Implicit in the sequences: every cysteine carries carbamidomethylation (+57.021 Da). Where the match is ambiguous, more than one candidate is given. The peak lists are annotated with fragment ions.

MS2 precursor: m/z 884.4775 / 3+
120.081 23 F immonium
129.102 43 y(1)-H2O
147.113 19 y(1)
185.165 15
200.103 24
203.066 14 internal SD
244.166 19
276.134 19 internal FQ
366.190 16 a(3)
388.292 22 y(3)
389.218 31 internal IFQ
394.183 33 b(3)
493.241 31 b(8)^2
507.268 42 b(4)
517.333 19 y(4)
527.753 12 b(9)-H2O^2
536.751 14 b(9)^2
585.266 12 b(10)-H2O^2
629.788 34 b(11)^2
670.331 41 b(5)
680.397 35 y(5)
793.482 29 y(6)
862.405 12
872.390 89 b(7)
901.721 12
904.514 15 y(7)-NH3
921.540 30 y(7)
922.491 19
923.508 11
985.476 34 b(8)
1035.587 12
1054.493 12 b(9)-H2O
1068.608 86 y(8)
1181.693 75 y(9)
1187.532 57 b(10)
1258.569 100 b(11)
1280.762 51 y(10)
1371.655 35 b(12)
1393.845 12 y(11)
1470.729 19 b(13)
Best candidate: [Carbamyl]-VNHLYSDLSDALVIFQLYEKIK
Reliability: 0.99
Mods: carbamylation on the N-terminus
Elemental formula: C123H191N29O36
Monoisotopic mass: 2650.4007 Da
Intensity explained: 90%
Bond coverage: 17 of 21
Source protein: Plastin-2 (LCP1, P13796)
Organism: Homo sapiens
Measured neutral mass: 2650.411 Da
Residues the ladder does not order: V1-H3, S6-D7, K20-I21

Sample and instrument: The sample was sourced from Homo sapiens. Sample conditions: clinical group: histologically normal; time: adult; material: natural killer cells; extract: basic reversed-phase peptide fractionation; method: basic reversed-phase fractionation, LTQ Orbitrap Elite; fraction: 04. Digestion was done with trypsin. Fragment ions were generated by HCD.